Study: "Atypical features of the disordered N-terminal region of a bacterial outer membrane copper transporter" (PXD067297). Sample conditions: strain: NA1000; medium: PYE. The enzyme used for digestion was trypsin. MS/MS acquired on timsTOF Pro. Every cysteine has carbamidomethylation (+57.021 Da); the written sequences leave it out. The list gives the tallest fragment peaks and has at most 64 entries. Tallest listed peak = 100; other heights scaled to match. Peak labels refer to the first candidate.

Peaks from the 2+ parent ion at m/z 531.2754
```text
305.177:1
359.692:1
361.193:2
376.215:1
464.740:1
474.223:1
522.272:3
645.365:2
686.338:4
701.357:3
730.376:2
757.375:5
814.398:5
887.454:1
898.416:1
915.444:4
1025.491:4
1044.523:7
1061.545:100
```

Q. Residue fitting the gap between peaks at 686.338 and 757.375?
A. The residue mass of alanine (A) is 71.037, which matches the gap of 71.037.

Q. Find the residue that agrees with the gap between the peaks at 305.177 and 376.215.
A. The distance between the peaks is 71.038, which fits the residue mass of alanine (A), 71.037.

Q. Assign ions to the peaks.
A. prec (1061.545); b_8 (814.398); b_7 (757.375); b_9 (915.444); b_6 (686.338); y_7 (701.357); prec-H2O(2+) (522.272); b_3 (361.193); a_9 (887.454); y_4 (376.215); y_3 (305.177); b_9-NH3 (898.416)

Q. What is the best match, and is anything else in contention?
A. FGRPNNAGTK (very high, 99%)

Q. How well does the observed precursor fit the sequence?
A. Calculated m/z 531.2780 implies an error of -4.8 ppm.

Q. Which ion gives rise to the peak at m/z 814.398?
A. Ion: b_8. m/z: 814.398. Corresponds to the first 8 residues (FGRPNNAG), charge 1+.

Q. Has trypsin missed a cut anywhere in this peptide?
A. Zero.

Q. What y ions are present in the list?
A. y3, y4 and y7.